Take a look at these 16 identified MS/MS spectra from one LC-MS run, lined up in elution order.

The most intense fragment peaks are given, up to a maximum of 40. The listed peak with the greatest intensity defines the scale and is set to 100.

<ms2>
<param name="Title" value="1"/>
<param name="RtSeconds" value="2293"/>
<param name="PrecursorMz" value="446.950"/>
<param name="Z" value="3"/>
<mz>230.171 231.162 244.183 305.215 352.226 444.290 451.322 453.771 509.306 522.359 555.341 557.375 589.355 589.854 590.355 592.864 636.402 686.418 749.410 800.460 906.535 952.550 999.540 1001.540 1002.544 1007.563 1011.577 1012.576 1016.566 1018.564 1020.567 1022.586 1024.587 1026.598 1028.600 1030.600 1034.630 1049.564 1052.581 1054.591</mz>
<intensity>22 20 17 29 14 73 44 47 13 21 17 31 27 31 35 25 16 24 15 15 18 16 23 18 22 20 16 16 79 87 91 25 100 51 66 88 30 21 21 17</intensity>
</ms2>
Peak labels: 231.162 (b1^2) | 305.215 (tag ion) | 451.322 (y1) | 522.359 (y2) | 557.375 (b2-NH3) | 800.460 (b5-NH3)
Peptide call: [TMTpro]-RLGDAAK[TMTpro] [90%]
Monoisotopic mass: 1337.8276 Da; Order not fixed by the main ion series: L2-A5

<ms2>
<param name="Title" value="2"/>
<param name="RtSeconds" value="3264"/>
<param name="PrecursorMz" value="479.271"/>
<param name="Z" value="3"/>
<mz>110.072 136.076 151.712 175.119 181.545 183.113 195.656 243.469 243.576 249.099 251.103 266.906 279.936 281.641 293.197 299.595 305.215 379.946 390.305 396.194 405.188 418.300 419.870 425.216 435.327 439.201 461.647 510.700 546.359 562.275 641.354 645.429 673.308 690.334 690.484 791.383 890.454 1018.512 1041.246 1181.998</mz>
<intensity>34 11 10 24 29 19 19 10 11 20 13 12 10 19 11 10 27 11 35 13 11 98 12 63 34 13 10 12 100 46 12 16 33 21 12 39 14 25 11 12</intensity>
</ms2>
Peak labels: 110.072 (immonium H) | 136.076 (immonium Y) | 175.119 (y1) | 251.103 (internal-SY) | 281.641 (y4^2) | 305.215 (tag ion) | 390.305 (a1) | 396.194 (y6^2) | 418.300 (b1) | 425.216 (y3) | 546.359 (b2) | 562.275 (y4) | 645.429 (b3) | 673.308 (y5-NH3) | 690.334 (y5) | 791.383 (y6) | 890.454 (y7) | 1018.512 (y8)
Peptide call: [TMTpro]-LQVTQHSYR [99%]
Monoisotopic mass: 1434.7904 Da; Taxon: Mus musculus; Order not fixed by the main ion series: S7-Y8

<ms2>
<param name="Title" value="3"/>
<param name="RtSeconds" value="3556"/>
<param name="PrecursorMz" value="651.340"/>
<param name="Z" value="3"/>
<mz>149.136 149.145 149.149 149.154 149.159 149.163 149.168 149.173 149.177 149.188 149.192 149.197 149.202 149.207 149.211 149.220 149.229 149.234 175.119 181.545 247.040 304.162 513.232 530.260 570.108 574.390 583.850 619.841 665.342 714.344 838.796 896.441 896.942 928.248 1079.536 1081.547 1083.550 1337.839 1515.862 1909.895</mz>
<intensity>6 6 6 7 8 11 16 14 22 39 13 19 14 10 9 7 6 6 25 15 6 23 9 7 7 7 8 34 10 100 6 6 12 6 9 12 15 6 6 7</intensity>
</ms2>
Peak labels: 175.119 (y1) | 304.162 (y2) | 513.232 (y4-NH3) | 530.260 (y4) | 574.390 (b3) | 619.841 (b8^2) | 714.344 (y6)
Peptide call: [TMTpro]-AVVYRETDPSPEER [90%]
Monoisotopic mass: 1950.9972 Da; Taxon: Mus musculus; Order not fixed by the main ion series: A1-V3, Y4-D8, P9-S10, P11-E12

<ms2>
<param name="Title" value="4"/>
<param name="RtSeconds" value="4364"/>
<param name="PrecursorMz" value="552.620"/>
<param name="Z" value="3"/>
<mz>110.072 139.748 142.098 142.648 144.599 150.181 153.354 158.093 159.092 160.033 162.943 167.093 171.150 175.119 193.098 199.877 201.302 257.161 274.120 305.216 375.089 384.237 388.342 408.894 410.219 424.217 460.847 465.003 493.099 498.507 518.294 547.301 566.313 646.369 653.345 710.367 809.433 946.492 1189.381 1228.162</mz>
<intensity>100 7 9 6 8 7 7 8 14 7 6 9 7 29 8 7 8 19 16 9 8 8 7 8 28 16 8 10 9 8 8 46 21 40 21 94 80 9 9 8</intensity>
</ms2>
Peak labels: 110.072 (immonium H) | 158.093 (y1-NH3) | 159.092 (immonium W) | 175.119 (y1) | 257.161 (y2-NH3) | 274.120 (internal-SW) | 305.216 (tag ion) | 424.217 (b6^2) | 547.301 (y4) | 566.313 (b3) | 646.369 (y5) | 653.345 (b4) | 710.367 (b5) | 809.433 (y6) | 946.492 (y7)
Peptide call: [TMTpro]-SSSSGHYVSWVR [99%]
Monoisotopic mass: 1654.8388 Da; Taxon: Mus musculus; Order not fixed by the main ion series: S1-S3, S9-V11

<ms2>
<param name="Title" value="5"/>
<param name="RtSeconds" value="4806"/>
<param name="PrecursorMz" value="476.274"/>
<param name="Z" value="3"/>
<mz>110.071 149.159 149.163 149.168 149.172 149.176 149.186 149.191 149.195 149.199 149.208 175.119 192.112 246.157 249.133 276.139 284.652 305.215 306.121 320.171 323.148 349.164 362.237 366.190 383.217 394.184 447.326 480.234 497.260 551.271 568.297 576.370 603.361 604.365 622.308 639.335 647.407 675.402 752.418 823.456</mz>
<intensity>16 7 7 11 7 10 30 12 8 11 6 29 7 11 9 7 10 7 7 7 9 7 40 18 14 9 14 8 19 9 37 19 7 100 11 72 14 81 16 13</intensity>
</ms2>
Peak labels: 110.071 (immonium H) | 175.119 (y1) | 192.112 (y3^2) | 246.157 (y2) | 249.133 (y4^2) | 276.139 (y5-NH3^2) | 284.652 (y5^2) | 305.215 (tag ion) | 320.171 (y6^2) | 323.148 (internal-ANH) | 362.237 (b1) | 366.190 (y3-NH3) | 383.217 (y3) | 394.184 (internal-AANH) | 447.326 (a2) | 480.234 (y4-NH3) | 497.260 (y4) | 551.271 (y5-NH3) | 568.297 (y5) | 576.370 (a3) | 604.365 (b3) | 622.308 (y6-NH3) | 639.335 (y6) | 647.407 (a4) | 675.402 (b4) | 752.418 (y7) | 823.456 (y8)
Peptide call: [TMTpro]-GLEALAANHAR [99%]
Monoisotopic mass: 1425.8013 Da; Taxon: Mus musculus; Order not fixed by the main ion series: L2-E3

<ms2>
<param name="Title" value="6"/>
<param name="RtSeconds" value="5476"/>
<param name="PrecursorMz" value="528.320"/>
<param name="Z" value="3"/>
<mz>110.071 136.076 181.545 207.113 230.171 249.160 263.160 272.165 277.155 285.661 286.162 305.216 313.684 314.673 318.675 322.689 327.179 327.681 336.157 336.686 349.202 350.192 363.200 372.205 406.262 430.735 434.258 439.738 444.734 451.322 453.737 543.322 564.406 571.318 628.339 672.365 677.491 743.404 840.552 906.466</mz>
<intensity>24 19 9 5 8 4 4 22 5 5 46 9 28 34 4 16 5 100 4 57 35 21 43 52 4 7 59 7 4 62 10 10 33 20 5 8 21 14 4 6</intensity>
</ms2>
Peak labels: 110.071 (immonium H) | 136.076 (immonium Y) | 277.155 (b2-H2O^2) | 286.162 (b2^2) | 305.216 (tag ion) | 327.681 (b3-H2O^2) | 336.157 (internal-TAY) | 336.686 (b3^2) | 363.200 (b4-H2O^2) | 372.205 (b4^2) | 406.262 (a1) | 434.258 (b1) | 444.734 (b5-H2O^2) | 451.322 (y1) | 453.737 (b5^2) | 543.322 (a2) | 564.406 (y2) | 571.318 (b2) | 672.365 (b3) | 677.491 (y3) | 743.404 (b4) | 840.552 (y4) | 906.466 (b5)
Peptide call: [TMTpro]-EHTAYLIK[TMTpro] [99%]
Monoisotopic mass: 1581.9376 Da; Taxon: Mus musculus; Order not fixed by the main ion series: none

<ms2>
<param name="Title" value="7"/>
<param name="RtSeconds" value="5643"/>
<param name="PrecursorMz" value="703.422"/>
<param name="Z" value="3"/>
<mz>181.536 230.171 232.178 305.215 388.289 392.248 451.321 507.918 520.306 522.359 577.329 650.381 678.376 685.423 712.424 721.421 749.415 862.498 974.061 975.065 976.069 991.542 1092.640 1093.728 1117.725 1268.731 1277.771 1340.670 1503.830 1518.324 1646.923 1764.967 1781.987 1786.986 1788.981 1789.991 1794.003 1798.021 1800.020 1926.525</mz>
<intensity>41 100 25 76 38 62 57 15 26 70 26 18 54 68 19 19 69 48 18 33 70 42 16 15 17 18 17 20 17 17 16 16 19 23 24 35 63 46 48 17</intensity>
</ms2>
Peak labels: 305.215 (tag ion) | 392.248 (b1) | 451.321 (y1) | 520.306 (b2) | 522.359 (y2) | 577.329 (b3) | 650.381 (a4) | 678.376 (b4) | 685.423 (y3) | 712.424 (b8^2) | 721.421 (a5) | 749.415 (b5) | 862.498 (b6) | 991.542 (b7) | 1117.725 (y4)
Peptide call: [TMTpro]-SQGTALEK[TMTpro]YAK[TMTpro] [99%]
Monoisotopic mass: 2107.2459 Da; Taxon: Mus musculus; Order not fixed by the main ion series: none

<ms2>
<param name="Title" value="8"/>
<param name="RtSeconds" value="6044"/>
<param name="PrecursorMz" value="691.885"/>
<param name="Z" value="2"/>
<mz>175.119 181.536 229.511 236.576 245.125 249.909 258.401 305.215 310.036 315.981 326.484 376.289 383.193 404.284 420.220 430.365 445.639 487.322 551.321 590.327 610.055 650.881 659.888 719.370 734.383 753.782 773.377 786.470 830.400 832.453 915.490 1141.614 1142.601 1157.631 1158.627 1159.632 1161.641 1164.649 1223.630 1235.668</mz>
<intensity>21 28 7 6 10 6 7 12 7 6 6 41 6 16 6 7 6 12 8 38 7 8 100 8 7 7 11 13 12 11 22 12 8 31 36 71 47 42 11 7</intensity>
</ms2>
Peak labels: 175.119 (y1) | 245.125 (y2-NH3) | 305.215 (tag ion) | 376.289 (a1) | 404.284 (b1) | 420.220 (y4) | 487.322 (b2-CH4SO) | 551.321 (b2) | 590.327 (y6) | 659.888 (p-CH4SO^2) | 719.370 (y7) | 786.470 (b5-CH4SO) | 832.453 (y8) | 915.490 (y9-CH4SO)
Peptide call: [TMTpro]-VM[Oxidation]LEGISASR [99%]
Monoisotopic mass: 1381.7560 Da; Taxon: Mus musculus; Order not fixed by the main ion series: G5-I6, S7-S9

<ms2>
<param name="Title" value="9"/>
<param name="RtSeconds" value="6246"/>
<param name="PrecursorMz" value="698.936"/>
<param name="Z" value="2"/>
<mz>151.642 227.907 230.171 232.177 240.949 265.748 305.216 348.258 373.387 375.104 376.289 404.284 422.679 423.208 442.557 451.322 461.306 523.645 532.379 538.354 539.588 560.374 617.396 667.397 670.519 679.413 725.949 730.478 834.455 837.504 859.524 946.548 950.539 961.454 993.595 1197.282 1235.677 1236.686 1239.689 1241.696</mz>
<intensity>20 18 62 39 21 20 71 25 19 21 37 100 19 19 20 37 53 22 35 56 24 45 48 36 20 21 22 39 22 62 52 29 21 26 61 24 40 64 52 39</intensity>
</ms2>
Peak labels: 305.216 (tag ion) | 376.289 (a1) | 404.284 (b1) | 451.322 (y1) | 461.306 (b2) | 532.379 (a3) | 538.354 (y2) | 560.374 (b3) | 617.396 (b4) | 667.397 (y3) | 730.478 (b5) | 837.504 (y5) | 859.524 (b6) | 946.548 (b7) | 993.595 (y7)
Peptide call: [TMTpro]-VGVGLESK[TMTpro] [99%]
Monoisotopic mass: 1395.8583 Da; Taxon: Mus musculus; Order not fixed by the main ion series: none

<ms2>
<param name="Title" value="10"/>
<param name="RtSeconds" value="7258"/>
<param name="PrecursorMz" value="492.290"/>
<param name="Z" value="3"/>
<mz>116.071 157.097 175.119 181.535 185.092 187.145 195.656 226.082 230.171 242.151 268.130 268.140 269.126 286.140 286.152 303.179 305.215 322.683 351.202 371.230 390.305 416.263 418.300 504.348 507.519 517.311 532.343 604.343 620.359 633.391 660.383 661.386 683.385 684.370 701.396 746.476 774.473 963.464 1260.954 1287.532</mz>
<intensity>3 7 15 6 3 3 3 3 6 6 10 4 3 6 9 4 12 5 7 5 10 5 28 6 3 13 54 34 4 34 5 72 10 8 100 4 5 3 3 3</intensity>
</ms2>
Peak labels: 157.097 (internal-PS-CO) | 175.119 (y1) | 185.092 (internal-PS) | 242.151 (internal-LQ) | 268.130 (internal-PST-H2O) | 286.140 (internal-PST) | 286.152 (y2-NH3) | 303.179 (y2) | 305.215 (tag ion) | 351.202 (y6^2) | 390.305 (a1) | 416.263 (y3) | 418.300 (b1) | 504.348 (a2) | 517.311 (y4) | 532.343 (b2) | 604.343 (y5) | 633.391 (a3) | 661.386 (b3) | 683.385 (y6-H2O) | 684.370 (y6-NH3) | 701.396 (y6) | 746.476 (a4) | 774.473 (b4)
Peptide call: [TMTpro]-LNELPSTLQR [99%]
Monoisotopic mass: 1473.8476 Da; Taxon: Mus musculus; Order not fixed by the main ion series: none

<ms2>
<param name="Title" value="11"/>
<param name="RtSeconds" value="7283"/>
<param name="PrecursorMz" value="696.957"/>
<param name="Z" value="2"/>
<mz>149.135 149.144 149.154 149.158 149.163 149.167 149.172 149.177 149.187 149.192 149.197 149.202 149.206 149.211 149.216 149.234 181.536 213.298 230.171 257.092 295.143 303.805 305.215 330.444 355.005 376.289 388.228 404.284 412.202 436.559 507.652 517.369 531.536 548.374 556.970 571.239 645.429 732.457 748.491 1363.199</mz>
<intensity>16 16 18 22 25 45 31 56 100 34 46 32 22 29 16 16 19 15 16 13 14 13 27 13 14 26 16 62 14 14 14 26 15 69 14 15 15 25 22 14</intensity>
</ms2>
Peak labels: 305.215 (tag ion) | 376.289 (a1) | 404.284 (b1) | 517.369 (b2) | 548.374 (y2) | 645.429 (b3) | 732.457 (b4) | 748.491 (y4)
Peptide call: [TMTpro]-VIQSLPK[TMTpro] [98%]
Monoisotopic mass: 1391.8997 Da; Taxon: Mus musculus; Order not fixed by the main ion series: P6-K7

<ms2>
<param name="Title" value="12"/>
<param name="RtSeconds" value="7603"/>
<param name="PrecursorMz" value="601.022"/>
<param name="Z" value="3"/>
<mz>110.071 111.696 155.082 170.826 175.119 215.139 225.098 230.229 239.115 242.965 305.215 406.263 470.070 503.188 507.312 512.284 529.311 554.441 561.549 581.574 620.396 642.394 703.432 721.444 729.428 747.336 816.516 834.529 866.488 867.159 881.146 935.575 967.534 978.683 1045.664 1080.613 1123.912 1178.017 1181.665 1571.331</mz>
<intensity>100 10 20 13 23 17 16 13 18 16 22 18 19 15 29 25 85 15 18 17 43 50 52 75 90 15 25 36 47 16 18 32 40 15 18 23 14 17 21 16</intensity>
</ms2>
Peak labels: 110.071 (immonium H) | 155.082 (internal-PG) | 175.119 (y1) | 215.139 (internal-TL) | 225.098 (internal-HS) | 239.115 (internal-TH) | 305.215 (tag ion) | 406.263 (b1) | 507.312 (b2) | 512.284 (y5-NH3) | 529.311 (y5) | 620.396 (b3) | 642.394 (y6) | 703.432 (b4-H2O) | 721.444 (b4) | 729.428 (y7) | 816.516 (b5-H2O) | 834.529 (b5) | 866.488 (y8) | 935.575 (b6) | 967.534 (y9) | 1080.613 (y10) | 1181.665 (y11)
Peptide call: [TMTpro]-TTLTLTHSLPGISR [99%]
Monoisotopic mass: 1800.0430 Da; Taxon: Mus musculus; Order not fixed by the main ion series: P10-S13

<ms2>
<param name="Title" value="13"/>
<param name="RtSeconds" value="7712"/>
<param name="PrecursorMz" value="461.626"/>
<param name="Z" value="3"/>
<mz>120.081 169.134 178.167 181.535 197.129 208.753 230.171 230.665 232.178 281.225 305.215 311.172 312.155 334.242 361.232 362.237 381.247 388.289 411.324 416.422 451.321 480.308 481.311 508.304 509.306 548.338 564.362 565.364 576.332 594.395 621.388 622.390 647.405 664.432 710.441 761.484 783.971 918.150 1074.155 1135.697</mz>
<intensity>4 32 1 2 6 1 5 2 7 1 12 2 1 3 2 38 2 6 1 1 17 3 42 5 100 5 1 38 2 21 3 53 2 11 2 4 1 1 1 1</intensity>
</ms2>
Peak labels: 120.081 (immonium F) | 169.134 (internal-PV-CO) | 197.129 (internal-PV) | 305.215 (tag ion) | 311.172 (internal-PVN) | 334.242 (a1) | 362.237 (b1) | 381.247 (y4^2) | 451.321 (y1) | 481.311 (a2) | 509.306 (b2) | 548.338 (y2-NH3) | 565.364 (y2) | 594.395 (a3) | 622.390 (b3) | 647.405 (y3-NH3) | 664.432 (y3) | 761.484 (y4)
Peptide call: [TMTpro]-GFIPVNK[TMTpro] [99%]
Monoisotopic mass: 1381.8579 Da; Taxon: Mus musculus; Order not fixed by the main ion series: none

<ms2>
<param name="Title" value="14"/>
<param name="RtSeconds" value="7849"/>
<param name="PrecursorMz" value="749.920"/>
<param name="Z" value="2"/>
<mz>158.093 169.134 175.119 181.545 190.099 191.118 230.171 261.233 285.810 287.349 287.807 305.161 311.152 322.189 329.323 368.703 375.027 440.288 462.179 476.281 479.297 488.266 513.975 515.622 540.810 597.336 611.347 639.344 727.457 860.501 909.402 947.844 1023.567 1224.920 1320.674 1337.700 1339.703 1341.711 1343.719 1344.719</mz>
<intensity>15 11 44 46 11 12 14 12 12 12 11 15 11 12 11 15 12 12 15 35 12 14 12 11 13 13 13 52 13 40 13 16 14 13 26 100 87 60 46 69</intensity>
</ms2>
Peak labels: 158.093 (y1-NH3) | 175.119 (y1) | 305.161 (y2-NH3) | 322.189 (y2) | 476.281 (b2) | 611.347 (a3) | 639.344 (b3) | 860.501 (y8) | 1023.567 (y9)
Peptide call: [TMTpro]-GNYPVTGLAFR [90%]
Monoisotopic mass: 1497.8265 Da; Taxon: Mus musculus; Order not fixed by the main ion series: G1-N2, P4-A9

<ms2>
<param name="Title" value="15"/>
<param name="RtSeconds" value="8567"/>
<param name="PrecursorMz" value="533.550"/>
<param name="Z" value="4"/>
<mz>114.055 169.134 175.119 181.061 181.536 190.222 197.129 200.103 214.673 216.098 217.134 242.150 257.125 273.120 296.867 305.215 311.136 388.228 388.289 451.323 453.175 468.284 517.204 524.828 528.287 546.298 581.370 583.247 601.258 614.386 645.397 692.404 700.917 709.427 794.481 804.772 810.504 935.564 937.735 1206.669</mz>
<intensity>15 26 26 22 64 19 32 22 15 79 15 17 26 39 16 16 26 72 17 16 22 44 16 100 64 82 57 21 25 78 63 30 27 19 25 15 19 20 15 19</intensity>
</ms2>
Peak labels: 114.055 (b1) | 175.119 (y1) | 273.120 (internal-SQG) | 305.215 (tag ion) | 311.136 (b3-H2O) | 468.284 (y5^2) | 524.828 (y6^2) | 581.370 (y7^2) | 583.247 (b6-H2O) | 601.258 (b6) | 645.397 (y8^2) | 700.917 (y9-NH3^2) | 709.427 (y9^2) | 794.481 (y11^2) | 935.564 (y5)
Peptide call: [Acetyl]-ASQSQGIQQLLQAEK[TMTpro]R [99%]
Monoisotopic mass: 2130.1718 Da; Taxon: Mus musculus; Order not fixed by the main ion series: S2-Q5, Q12-K15

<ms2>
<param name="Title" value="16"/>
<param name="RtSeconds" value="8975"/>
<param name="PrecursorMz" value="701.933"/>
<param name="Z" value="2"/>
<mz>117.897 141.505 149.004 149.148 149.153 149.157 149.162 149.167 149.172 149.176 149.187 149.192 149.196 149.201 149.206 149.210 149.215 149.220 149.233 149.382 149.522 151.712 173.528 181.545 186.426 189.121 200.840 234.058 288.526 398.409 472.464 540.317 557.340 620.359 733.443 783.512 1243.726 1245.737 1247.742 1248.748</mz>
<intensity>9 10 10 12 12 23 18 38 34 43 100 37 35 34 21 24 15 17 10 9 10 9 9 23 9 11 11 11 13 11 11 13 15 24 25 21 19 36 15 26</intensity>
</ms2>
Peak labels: 540.317 (y5-NH3) | 557.340 (y5) | 620.359 (b3) | 733.443 (b4) | 783.512 (y7)
Peptide call: [TMTpro]-SVELIPLTAR [90%]
Monoisotopic mass: 1401.8516 Da; Taxon: Mus musculus; Order not fixed by the main ion series: S1-E3, P6-R10

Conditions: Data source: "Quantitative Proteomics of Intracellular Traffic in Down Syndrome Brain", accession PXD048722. Taxonomy: Mus musculus. Sample details: strain: Ts65Dn x B6C3F1 offspring; material: cerebral cortex synaptic fraction; extract: Triton-insoluble synaptic fraction. The proteins underwent trypsin digestion. Which instrument? Orbitrap Fusion.